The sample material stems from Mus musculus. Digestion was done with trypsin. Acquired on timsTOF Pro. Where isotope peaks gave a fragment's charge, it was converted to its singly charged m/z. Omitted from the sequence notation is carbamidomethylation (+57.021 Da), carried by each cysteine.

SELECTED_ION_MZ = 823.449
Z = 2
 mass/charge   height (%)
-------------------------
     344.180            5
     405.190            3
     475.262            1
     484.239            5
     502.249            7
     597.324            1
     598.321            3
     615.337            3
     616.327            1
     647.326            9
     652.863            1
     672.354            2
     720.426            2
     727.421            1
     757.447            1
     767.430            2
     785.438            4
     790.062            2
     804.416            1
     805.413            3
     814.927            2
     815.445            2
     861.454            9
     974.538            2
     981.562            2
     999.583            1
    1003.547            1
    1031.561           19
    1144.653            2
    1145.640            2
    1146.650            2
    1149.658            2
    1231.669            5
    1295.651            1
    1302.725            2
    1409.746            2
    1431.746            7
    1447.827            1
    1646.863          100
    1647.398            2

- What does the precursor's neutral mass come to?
  Computed: 1644.883 Da. Method: (m/z − 1.00728) × 2.

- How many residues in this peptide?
  The peptide is 14 residues long.

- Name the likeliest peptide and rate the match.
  {"TLEASLGLK(+86.04)EIEEK": 0.90}

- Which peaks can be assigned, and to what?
  1031.56 = y8; 647.33 = y5; 861.45 = y6; 502.25 = b5; 1431.75 = y12; 484.24 = b5-H2O; 1231.67 = y10; 344.18 = b3; 785.44 = b8; 615.34 = b6; 405.19 = y3; 981.56 = b9-H2O; 672.35 = b7; 1302.73 = y11; 1144.65 = y9; 974.54 = y7; 814.93 = precursor-NH3²⁺; 767.43 = b8-H2O; 597.32 = b6-H2O; 757.45 = a8; 999.58 = b9

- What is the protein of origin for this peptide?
  Torsin-1A-interacting protein 1 (Tor1aip1, Q921T2), residues 530 to 543.